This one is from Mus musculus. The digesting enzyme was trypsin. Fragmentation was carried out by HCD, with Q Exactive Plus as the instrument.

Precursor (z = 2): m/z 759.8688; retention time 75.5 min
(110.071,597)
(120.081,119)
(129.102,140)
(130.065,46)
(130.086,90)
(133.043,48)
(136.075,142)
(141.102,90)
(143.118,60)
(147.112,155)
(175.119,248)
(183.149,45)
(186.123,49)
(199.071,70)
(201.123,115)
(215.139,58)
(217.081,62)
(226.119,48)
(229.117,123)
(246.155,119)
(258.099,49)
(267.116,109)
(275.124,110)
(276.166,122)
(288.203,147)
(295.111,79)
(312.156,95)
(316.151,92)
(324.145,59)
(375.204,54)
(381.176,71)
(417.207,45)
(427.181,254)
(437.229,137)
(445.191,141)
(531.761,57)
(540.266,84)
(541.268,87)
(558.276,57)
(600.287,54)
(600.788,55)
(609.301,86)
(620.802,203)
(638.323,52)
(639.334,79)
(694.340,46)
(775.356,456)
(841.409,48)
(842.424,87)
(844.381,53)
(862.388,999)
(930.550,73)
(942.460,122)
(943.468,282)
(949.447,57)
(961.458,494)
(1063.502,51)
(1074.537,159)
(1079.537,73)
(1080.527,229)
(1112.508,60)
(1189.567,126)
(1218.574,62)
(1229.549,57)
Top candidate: ESLDLVSPSSEEAR - 99%
Mods: none
Molecular formula: C62H103N17O27
Calculated monoisotopic mass: 1517.7209 Da
Matched intensity: 46%
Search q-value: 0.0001
Organism: Mus musculus
Observed mass: 1517.723 Da
Residues the ladder does not order: E1-S2, P8-E12
Identified fragments:
(110.071,597) <n/a>
(120.081,119) <n/a>
(129.102,140) <n/a>
(130.065,46) <n/a>
(130.086,90) <n/a>
(133.043,48) <n/a>
(136.075,142) <n/a>
(141.102,90) <n/a>
(143.118,60) <n/a>
(147.112,155) <n/a>
(175.119,248) <y1+>
(183.149,45) <n/a>
(186.123,49) <n/a>
(199.071,70) <b2-H2O+>
(201.123,115) <internal-SL>
(215.139,58) <n/a>
(217.081,62) <b2+>
(226.119,48) <n/a>
(229.117,123) <internal-LD>
(246.155,119) <y2+>
(258.099,49) <n/a>
(267.116,109) <n/a>
(275.124,110) <n/a>
(276.166,122) <n/a>
(288.203,147) <n/a>
(295.111,79) <n/a>
(312.156,95) <b3-H2O+>
(316.151,92) <internal-SLD>
(324.145,59) <n/a>
(375.204,54) <n/a>
(381.176,71) <n/a>
(417.207,45) <n/a>
(427.181,254) <b4-H2O+>
(437.229,137) <n/a>
(445.191,141) <b4+>
(531.761,57) <n/a>
(540.266,84) <b5-H2O+>
(541.268,87) <n/a>
(558.276,57) <b5+>
(600.287,54) <n/a>
(600.788,55) <n/a>
(609.301,86) <n/a>
(620.802,203) <n/a>
(638.323,52) <n/a>
(639.334,79) <b6-H2O+>
(694.340,46) <n/a>
(775.356,456) <y7+>
(841.409,48) <n/a>
(842.424,87) <n/a>
(844.381,53) <y8-H2O+>
(862.388,999) <y8+>
(930.550,73) <n/a>
(942.460,122) <n/a>
(943.468,282) <n/a>
(949.447,57) <n/a>
(961.458,494) <y9+>
(1063.502,51) <n/a>
(1074.537,159) <y10+>
(1079.537,73) <n/a>
(1080.527,229) <n/a>
(1112.508,60) <n/a>
(1189.567,126) <y11+>
(1218.574,62) <n/a>
(1229.549,57) <n/a>